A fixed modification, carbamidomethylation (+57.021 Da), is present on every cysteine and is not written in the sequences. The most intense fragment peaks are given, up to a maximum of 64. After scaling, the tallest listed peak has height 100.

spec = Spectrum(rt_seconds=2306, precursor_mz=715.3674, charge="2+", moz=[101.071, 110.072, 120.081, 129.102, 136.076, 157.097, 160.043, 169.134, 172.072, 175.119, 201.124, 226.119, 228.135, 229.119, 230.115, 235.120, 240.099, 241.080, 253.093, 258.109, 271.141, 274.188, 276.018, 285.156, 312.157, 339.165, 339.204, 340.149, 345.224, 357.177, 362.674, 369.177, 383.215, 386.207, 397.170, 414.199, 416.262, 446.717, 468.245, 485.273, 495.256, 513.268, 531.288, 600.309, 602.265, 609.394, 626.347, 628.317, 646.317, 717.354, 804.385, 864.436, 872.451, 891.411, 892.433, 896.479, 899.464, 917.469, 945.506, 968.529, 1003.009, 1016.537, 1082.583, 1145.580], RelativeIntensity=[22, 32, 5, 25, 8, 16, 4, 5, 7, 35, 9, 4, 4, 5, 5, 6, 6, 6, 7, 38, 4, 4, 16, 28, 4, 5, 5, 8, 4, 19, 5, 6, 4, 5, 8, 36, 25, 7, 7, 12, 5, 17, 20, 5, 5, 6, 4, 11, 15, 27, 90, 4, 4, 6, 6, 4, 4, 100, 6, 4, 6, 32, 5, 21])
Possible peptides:
* GVQEVISADDAAVR | 99%
Elemental formula: C59H100N18O23
Calculated monoisotopic mass: 1428.7209 Da
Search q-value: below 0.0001
Source protein: TetR-family transcriptional regulator (FRAAL0621, Q0RT08)
Species: Frankia alni
Neutral mass: 1428.720 Da
Explained peaks: 917.469 (y9), 804.385 (y8), 258.109 (int. QE), 414.199 (b4), 175.119 (y1), 1016.537 (y10), 285.156 (b3), 717.354 (y7), 416.262 (y4), 129.102 (a2), 101.071 (imm. Q), 1145.580 (y11), 531.288 (y5), 357.177 (int. VQE), 513.268 (b5), 157.097 (b2), 646.317 (y6), 485.273 (a5), 201.124 (int. IS), 397.170 (b4-NH3), 240.099 (int. QE-H2O), 495.256 (b5-H2O), 339.165 (int. VQE-H2O), 229.119 (int. EV), 230.115 (int. QE-CO), 228.135 (int. VQ), 626.347 (b6), 274.188 (y2), 345.224 (y3)

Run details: The sample comes from Frankia alni ACN14a. The sample: strain: ACN14a. Enzymatic digestion was performed using trypsin. MS used: Q Exactive.